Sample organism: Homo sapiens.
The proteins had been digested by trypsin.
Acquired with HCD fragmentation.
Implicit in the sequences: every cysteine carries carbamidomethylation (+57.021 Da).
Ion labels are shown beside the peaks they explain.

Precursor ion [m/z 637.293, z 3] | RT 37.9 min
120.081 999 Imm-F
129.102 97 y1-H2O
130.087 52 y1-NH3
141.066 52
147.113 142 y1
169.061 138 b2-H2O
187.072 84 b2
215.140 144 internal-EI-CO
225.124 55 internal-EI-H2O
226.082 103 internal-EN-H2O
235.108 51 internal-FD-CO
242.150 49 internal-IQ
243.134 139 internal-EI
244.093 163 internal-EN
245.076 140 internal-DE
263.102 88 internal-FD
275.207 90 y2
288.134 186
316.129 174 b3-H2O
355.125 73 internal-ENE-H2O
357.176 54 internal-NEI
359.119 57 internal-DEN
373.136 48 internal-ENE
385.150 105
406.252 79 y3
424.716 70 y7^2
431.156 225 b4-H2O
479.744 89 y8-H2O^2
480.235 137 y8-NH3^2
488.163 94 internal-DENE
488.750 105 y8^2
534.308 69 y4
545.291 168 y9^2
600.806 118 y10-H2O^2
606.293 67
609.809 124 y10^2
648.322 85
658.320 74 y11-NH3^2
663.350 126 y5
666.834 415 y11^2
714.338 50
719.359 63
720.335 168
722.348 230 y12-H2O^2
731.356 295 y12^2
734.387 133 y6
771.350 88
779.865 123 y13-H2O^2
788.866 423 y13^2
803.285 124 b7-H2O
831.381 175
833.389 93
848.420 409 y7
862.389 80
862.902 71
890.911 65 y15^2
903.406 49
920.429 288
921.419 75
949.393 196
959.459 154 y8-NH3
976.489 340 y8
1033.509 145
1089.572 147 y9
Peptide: EGFDENEIQNAEQMKK
Chance of being right: 0.99
Competing matches: nothing close
Share of listed intensity explained: 78%; From protein: Polycystin-2-like protein 2 (PKD2L2, Q9NZM6); Residues: 552-567; Organism: Homo sapiens; Measured neutral mass: 1908.857 Da; Order not fixed by the main ion series: none